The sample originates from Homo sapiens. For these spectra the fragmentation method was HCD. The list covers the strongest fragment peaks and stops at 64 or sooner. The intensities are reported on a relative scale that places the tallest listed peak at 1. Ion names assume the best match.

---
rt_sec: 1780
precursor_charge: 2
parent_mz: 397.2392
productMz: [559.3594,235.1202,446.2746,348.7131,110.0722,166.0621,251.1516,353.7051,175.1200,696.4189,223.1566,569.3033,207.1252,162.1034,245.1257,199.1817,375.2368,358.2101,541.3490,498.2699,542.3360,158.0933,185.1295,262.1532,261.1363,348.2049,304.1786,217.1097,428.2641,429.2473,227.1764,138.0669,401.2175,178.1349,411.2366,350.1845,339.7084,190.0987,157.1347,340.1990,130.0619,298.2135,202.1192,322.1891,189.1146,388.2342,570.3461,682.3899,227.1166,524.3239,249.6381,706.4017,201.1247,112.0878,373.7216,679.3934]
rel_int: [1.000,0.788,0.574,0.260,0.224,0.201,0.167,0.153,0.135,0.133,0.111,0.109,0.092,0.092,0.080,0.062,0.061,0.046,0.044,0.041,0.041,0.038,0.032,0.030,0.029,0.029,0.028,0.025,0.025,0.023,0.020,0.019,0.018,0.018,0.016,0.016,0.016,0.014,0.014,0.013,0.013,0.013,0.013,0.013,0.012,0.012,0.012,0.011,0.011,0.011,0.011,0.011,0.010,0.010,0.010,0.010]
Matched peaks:
| m/z | ion |
|---|---|
| 559.36 | y5 |
| 235.12 | b2 |
| 446.27 | y4 |
| 348.71 | y6^2+ |
| 110.07 | immonium H |
| 251.15 | internal HL |
| 175.12 | y1 |
| 696.42 | y6 |
| 223.16 | internal HL-CO |
| 207.13 | a2 |
| 245.13 | y2-NH3 |
| 375.24 | y3 |
| 358.21 | y3-NH3 |
| 541.35 | y5-H2O |
| 542.34 | y5-NH3 |
| 158.09 | y1-NH3 |
| 185.13 | internal LA |
| 262.15 | y2 |
| 348.20 | b3 |
| 217.11 | b2-H2O |
| 428.26 | y4-H2O |
| 429.25 | y4-NH3 |
| 339.71 | y6-H2O^2+ |
| 157.13 | internal LA-CO |
| 340.20 | y6-NH3^2+ |
| 298.21 | internal LAL |
| 322.19 | internal HLA |
| 388.23 | precursor-H2O^2+ |
| 201.12 | internal LS |
| 112.09 | immonium R-NH3 |
| 679.39 | y6-NH3 |
Top candidate: PHLALSR - 0.99
Mods: none | Elemental formula: C35H60N12O9 | Precursor error: +4.1 ppm | Explained intensity: 81% | Order not shown by the fragments: none